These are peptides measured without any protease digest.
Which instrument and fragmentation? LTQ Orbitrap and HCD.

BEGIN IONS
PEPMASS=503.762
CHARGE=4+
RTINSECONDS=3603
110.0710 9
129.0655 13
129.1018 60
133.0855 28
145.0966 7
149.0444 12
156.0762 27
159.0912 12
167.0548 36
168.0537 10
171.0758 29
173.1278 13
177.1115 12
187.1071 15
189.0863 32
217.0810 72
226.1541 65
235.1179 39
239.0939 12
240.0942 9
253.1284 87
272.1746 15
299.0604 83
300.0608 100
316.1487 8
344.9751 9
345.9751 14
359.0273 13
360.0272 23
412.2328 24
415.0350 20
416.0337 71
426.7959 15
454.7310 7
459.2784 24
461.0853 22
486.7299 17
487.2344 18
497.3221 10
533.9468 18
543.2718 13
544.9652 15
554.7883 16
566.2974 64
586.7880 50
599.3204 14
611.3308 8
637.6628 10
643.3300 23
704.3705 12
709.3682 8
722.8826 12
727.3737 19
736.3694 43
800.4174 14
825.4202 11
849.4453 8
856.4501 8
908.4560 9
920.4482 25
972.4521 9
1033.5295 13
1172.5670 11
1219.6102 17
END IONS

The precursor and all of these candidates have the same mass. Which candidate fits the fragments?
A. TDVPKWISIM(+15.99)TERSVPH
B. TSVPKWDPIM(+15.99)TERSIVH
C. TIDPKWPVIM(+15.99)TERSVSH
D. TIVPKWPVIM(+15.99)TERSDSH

Answer: A
Matched b and y ions by option: 18 for A, 4 for B, 3 for C and 2 for D.

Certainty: high
What each peak is:
  110.07 imm(H)
  156.08 y1+
  159.09 imm(W)
  189.09 a2+
  217.08 b2+
  235.12 y2-H2O+
  253.13 y2+
  316.15 b3+
  412.23 int PKW
  454.73 y8-CH4SO++
  486.73 y8++
  487.23 y8++ iso1
  533.95 y13+++
  543.27 y9++
  554.79 y10-CH4SO++
  566.30 y14+++
  586.79 y10++
  599.32 y15+++
  611.33 y11-CH4SO++
  637.66 y16+++
  643.33 y11++
  704.37 y12-CH4SO++
  727.37 b6+
  736.37 y12++
  800.42 y13++
  825.42 y7+
  908.46 y8-CH4SO+
  972.45 y8+
  1172.57 y10+